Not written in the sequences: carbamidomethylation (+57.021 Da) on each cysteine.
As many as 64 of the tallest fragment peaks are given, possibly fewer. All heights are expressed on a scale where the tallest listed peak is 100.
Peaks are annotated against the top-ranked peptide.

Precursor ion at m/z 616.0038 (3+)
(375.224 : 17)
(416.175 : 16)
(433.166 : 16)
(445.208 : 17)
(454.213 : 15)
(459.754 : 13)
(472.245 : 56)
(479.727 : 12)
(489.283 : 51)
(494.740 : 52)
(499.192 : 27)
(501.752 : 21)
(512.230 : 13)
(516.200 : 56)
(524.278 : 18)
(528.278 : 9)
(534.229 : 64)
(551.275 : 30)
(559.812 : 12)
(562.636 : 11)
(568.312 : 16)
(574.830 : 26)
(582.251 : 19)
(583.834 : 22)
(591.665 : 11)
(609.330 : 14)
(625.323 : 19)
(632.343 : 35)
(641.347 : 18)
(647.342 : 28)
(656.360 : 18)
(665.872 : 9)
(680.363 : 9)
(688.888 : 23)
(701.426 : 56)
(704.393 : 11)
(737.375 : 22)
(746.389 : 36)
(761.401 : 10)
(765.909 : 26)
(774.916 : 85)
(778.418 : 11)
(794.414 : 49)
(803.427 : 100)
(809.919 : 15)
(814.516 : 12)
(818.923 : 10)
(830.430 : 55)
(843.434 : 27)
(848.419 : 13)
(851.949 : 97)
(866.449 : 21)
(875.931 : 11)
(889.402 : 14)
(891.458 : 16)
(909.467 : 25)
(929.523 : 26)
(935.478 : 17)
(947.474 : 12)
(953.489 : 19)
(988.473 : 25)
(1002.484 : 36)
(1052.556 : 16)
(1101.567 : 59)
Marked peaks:
  774.916 y(14)^2+
  472.245 y(4)-NH3
  701.426 y(6)
  765.909 y(14)-H2O^2+
  953.489 y(8)
  935.478 y(8)-H2O
  375.224 y(3)
  1052.556 y(9)
Proposed peptide: VPTPNVSVVDLVINVEK with an aluminium ion in place of three protons (+23.958 Da) (unlocalised)
Match confidence: 40%
Not ruled out: none
Precursor neutral mass: 1844.990 Da

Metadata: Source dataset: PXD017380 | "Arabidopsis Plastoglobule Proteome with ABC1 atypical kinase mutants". Material from Arabidopsis thaliana was analysed. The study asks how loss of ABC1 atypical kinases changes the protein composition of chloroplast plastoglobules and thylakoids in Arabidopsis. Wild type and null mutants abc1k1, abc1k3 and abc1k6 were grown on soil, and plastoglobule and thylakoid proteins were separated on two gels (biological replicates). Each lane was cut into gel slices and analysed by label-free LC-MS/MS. Experimental condition: strain: Col-0; time: 2.5 weeks growth; medium: soil, 16 hour photoperiod. The peptides result from digestion with trypsin. Note that the instrument was Q Exactive.